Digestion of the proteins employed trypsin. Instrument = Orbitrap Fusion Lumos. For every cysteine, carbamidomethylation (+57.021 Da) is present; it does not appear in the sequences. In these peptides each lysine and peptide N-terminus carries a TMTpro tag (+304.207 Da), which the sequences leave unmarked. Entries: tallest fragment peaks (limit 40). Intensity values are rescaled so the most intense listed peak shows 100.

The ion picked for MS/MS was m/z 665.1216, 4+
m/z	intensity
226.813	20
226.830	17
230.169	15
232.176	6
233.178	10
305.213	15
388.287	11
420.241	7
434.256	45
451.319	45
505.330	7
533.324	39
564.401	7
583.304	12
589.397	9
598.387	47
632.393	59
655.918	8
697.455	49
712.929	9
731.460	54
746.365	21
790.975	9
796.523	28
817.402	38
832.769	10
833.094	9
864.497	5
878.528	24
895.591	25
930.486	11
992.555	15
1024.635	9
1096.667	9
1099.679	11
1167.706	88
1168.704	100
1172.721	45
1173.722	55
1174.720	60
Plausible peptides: {"DYYAIM[+15.9949]GVKPTDDLK": 0.99}
Molecular formula: C102[13C]21H196N20[15N]6O35S | Calculated monoisotopic mass: 2656.4604 Da | Intensity explained: 18% | Cleavages seen: 10 of 14 | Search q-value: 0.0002 | Measured neutral mass: 2656.457 Da
Assigned peaks: y1 at 451.319, y2 at 564.401, y6 at 992.555, y7^2 at 712.929, y9^2 at 790.975, y10^2 at 864.497, b1 at 420.241, b2 at 583.304, b3 at 746.365, b4 at 817.402, b5 at 930.486, whole tag at 305.213